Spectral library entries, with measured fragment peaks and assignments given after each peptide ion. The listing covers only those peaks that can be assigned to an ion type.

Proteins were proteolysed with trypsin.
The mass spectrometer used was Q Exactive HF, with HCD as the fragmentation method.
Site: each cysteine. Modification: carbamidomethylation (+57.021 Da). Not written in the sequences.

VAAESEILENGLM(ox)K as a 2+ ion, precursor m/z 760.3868
• 129.102 → 27 = y1-H2O,
• 143.081 → 9 = int AA,
• 143.118 → 43 = a2,
• 147.113 → 25 = y1,
• 171.113 → 100 = b2,
• 201.086 → 44 = int AE,
• 242.150 → 59 = b3,
• 243.134 → 9 = int EI,
• 272.124 → 11 = int AAE,
• 294.147 → 12 = y2,
• 343.199 → 14 = a4,
• 371.192 → 15 = b4,
• 464.253 → 16 = y4,
• 569.246 → 10 = b6-H2O,
• 578.295 → 42 = y5,
• 587.267 → 13 = b6,
• 643.337 → 10 = y6-CH4SO,
• 707.335 → 62 = y6,
• 756.428 → 14 = y7-CH4SO,
• 820.423 → 81 = y7,
• 933.505 → 59 = y8,
• 1062.544 → 38 = y9,
• 1149.578 → 57 = y10,
• 1278.618 → 17 = y11,
• 1349.651 → 15 = y12
Match probability: 0.99

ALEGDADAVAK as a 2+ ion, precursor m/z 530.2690
• 102.055 → 4 = imm E,
• 129.103 → 4 = y1-H2O,
• 147.113 → 3 = y1,
• 157.133 → 100 = a2,
• 185.128 → 43 = b2,
• 218.150 → 10 = y2,
• 317.218 → 5 = y3,
• 373.138 → 3 = int EGDA,
• 388.256 → 13 = y4,
• 503.284 → 4 = y5,
• 574.320 → 11 = y6,
• 689.350 → 5 = y7,
• 746.369 → 43 = y8,
• 857.401 → 5 = y9-H2O,
• 875.411 → 51 = y9
Match probability: 0.99

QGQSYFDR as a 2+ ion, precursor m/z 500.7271
• 101.071 → 14 = a1,
• 136.075 → 49 = imm Y,
• 168.077 → 14 = b2-H2O,
• 169.060 → 11 = b2-NH3,
• 175.119 → 100 = y1,
• 186.088 → 10 = b2,
• 290.146 → 25 = y2,
• 297.120 → 35 = b3-NH3,
• 437.216 → 62 = y3,
• 491.717 → 71 = prec-H2O++,
• 600.280 → 42 = y4,
• 687.309 → 59 = y5,
• 815.364 → 11 = y6,
• 872.387 → 23 = y7
Match probability: 0.99

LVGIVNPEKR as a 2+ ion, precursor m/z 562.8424
• 175.119 → 14 = y1,
• 185.165 → 74 = a2,
• 213.160 → 29 = b2,
• 270.181 → 39 = b3,
• 303.213 → 15 = y2,
• 456.766 → 37 = y8++,
• 506.302 → 14 = y9++,
• 529.310 → 21 = y4,
• 643.353 → 29 = y5,
• 742.421 → 56 = y6,
• 912.527 → 100 = y8
Match probability: 0.99